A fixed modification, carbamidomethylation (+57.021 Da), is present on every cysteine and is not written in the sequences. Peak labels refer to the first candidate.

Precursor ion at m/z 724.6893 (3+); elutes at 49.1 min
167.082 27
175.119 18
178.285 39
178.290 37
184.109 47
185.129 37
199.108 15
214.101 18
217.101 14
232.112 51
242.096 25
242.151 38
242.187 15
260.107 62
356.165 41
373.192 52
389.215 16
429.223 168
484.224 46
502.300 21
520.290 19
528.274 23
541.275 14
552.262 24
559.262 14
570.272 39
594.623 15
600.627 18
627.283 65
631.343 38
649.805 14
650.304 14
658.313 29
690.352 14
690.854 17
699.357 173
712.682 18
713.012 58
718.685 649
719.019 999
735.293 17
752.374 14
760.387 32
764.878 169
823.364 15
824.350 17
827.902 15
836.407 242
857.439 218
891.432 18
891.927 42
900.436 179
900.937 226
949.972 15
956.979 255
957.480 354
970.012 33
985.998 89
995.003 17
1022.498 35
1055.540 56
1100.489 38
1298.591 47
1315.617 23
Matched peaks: [(175.119, "y1 +R"), (389.215, "y3 +AE[Methyl]"), (502.300, "y4 +L"), (631.343, "y5 +E"), (760.387, "y6 +E"), (857.439, "y7 +P"), (429.223, "y7++"), (1055.540, "y9 +PT"), (528.274, "y9++"), (699.357, "y12++ +GRE"), (764.878, "y13++ +M"), (836.407, "y14++ +E[Methyl]"), (900.436, "y15++ +Q"), (600.627, "y15+++"), (956.979, "y16++ +L"), (1022.498, "y17++ +M"), (260.107, "b2 +QM"), (373.192, "b3 +L"), (559.262, "b9++"), (1315.617, "b11 +PT"), (658.313, "b11++"), (690.352, "y12-H2O++"), (891.432, "y15-H2O++"), (891.927, "y15-NH3++"), (242.096, "b2-H2O"), (356.165, "b3-NH3"), (484.224, "b4-NH3"), (627.283, "b5-NH3"), (1100.489, "b9-NH3"), (1298.591, "b11-NH3"), (649.805, "b11-NH3++"), (232.112, "a2"), (718.685, "precursor-H2O+++"), (719.019, "precursor-NH3+++"), (185.129, "int. LA"), (199.108, "int. PT"), (242.151, "int. LQ"), (650.304, "b11-NH3++ 13C"), (690.854, "y12-H2O++ 13C"), (900.937, "y15++ 13C"), (957.480, "y16++ 13C")]
Candidate: QMLQE[Methyl]MGREPTPEELAE[Methyl]R 90%
PTMs: methylation on E5 and methylation on E17
Calculated mass: 2171.0351 Da
Mass error: +5.1 ppm
Share of listed intensity explained: 88%
Cleavages seen: 13 of 17
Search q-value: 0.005
Precursor neutral mass: 2171.046 Da
Order not shown by the fragments: G7-E9, P10-T11, A16-E17

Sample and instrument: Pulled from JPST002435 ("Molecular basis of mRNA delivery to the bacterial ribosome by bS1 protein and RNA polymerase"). The analysed material came from Escherichia coli. Sample details: fraction: peptide SEC fraction 8. The sample was digested using trypsin. The peptide ions were fragmented by HCD; the mass spectrometer was Orbitrap Fusion Lumos.